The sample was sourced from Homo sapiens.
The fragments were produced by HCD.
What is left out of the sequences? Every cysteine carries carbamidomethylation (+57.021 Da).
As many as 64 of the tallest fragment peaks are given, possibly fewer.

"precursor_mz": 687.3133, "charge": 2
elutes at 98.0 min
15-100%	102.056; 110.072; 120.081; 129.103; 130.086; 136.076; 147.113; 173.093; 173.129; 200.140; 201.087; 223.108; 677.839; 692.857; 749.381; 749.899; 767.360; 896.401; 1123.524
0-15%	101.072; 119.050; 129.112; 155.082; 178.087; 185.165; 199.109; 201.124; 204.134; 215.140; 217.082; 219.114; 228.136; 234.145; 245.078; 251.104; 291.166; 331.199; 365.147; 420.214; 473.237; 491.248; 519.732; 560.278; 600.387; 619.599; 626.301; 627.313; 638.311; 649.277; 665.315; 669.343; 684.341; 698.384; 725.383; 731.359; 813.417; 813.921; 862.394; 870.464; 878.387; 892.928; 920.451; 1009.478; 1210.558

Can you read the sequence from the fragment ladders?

The precursor, m/z 687.3133 with charge state 2+, has neutral mass 1372.612 Da.

The y ladder begins at 19.018 (water plus a proton) and is read from the C-terminus:
y1 147.113: +128.095 = K
y2 234.145: +87.032 = S
y3 291.166: +57.021 = G
y4 420.214: +129.048 = E
y5 491.248: +71.034 = A
y6 638.311: +147.063 = F
y7 767.360: +129.049 = E
y8 896.401: +129.041 = E
y9 1009.478: +113.077 = L/I
y10 1123.524: +114.046 = N
y11 1210.558: +87.034 = S
Gap between the last y ion and the whole peptide (MH+): 163.06 = Y

b ladder, starting at 1.007 for a proton, read from the N-terminus:
b2 251.104: +250.097 = a gap consistent with S + Y
b3 365.147: +114.043 = N

matched_peptide = YSNIEEFAEGSK; calculated_mass = 1372.615 Da. The mass differences alone cannot distinguish L from I.

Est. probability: 99%
Fragment ions: 102.056 -> immonium E | 120.081 -> immonium F | 129.103 -> y1-H2O | 130.086 -> y1-NH3 | 136.076 -> immonium Y | 147.113 -> y1 | 173.093 -> int. AE-CO | 200.140 -> int. NI-CO | 201.087 -> int. AE | 219.114 -> int. FA | 223.108 -> a2 | 228.136 -> int. NI | 234.145 -> y2 | 251.104 -> b2 | 291.166 -> y3 | 365.147 -> b3 | 420.214 -> y4 | 473.237 -> y5-H2O | 491.248 -> y5 | 638.311 -> y6 | 767.360 -> y7 | 878.387 -> y8-H2O | 896.401 -> y8 | 1009.478 -> y9 | 1123.524 -> y10 | 1210.558 -> y11